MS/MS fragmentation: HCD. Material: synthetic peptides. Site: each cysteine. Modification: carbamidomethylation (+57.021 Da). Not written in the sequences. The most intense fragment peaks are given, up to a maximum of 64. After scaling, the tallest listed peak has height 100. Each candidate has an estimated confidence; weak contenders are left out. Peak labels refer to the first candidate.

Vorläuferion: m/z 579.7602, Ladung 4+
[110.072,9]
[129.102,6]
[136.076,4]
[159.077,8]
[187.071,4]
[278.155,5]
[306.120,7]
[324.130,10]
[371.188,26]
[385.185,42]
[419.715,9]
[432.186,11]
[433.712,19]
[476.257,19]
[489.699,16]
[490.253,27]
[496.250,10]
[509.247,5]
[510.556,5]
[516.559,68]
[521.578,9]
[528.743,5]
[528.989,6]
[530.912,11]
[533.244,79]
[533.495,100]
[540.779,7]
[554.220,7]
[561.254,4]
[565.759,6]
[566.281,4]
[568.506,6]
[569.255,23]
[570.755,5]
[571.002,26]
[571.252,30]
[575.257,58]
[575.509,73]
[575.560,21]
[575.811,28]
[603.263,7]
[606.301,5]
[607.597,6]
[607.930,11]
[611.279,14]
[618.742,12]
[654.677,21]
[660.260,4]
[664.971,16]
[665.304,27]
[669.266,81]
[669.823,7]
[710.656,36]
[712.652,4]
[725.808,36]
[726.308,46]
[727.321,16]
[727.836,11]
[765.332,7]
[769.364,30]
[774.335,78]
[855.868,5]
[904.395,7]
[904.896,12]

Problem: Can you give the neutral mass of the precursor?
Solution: Mass (neutral) 2315.012 Da, computed as (m/z − 1.00728) × 4.

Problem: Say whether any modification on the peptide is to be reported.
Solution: No modification to report.

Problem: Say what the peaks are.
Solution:
ion	m/z
imm. H	110.072
imm. Y	136.076
a2	159.077
b2	187.071
b3-H2O	306.120
b3	324.130
b7++	385.185
y7++	432.186
b8++	433.712
y8++	489.699
b9++	490.253
y4	496.250
b5	509.247
y13+++	516.559
b14+++	530.912
y18++++	533.244
y18++++ isotope	533.495
b10++	540.779
y9++	554.220
b15+++	569.255
parent-H2O++++	575.257
parent-NH3++++	575.509
y15+++	603.263
b6	606.301
b16+++	607.597
b16+++ isotope	607.930
y5	611.279
y10++	618.742
y11-H2O++	660.260
y17+++	664.971
y17+++ isotope	665.304
y11++	669.266
b12++	669.823
y18+++	710.656
y12++	725.808
y6	726.308
y13-H2O++	765.332
b7	769.364
y13++	774.335
y14++	855.868
y15++	904.395
y15++ isotope	904.896

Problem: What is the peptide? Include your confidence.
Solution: GEHGKPYPLTEEDHDDSAYR, 99%